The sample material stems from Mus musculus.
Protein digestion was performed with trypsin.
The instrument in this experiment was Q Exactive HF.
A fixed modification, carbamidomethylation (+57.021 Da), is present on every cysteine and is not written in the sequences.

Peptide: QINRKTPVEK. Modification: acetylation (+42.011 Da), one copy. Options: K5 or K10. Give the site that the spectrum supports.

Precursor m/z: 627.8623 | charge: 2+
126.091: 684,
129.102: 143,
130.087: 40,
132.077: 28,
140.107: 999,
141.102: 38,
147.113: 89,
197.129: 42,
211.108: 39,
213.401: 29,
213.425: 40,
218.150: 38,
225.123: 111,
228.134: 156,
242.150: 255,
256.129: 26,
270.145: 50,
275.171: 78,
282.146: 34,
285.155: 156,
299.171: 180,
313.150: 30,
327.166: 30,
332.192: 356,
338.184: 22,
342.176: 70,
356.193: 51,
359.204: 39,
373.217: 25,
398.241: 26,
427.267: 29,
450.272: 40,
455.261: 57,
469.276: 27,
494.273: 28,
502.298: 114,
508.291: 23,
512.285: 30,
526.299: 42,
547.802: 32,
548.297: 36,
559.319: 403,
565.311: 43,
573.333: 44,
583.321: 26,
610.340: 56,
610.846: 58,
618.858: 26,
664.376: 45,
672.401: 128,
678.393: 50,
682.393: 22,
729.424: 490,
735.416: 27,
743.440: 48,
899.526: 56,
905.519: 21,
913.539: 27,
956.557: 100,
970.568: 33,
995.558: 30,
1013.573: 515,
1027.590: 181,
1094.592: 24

Site: K5. Peptide: QINRK[Acetyl]TPVEK. The ions y1 at 147.113, y5 at 573.333 and b5 at 682.393 fit K5 and not K10.

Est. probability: 98%
Fragment matches: 126.091: immonium K(ac)-NH3; 129.102: y1-H2O; 130.087: y1-NH3; 147.113: y1; 225.123: b2-NH3; 242.150: b2; 338.184: b3-H2O; 356.193: b3; 450.272: y7 2+; 512.285: b4; 573.333: y5; 618.858: precursor-H2O 2+; 664.376: b5-H2O; 682.393: b5; 743.440: y6; 899.526: y7; 995.558: y8-H2O; 1013.573: y8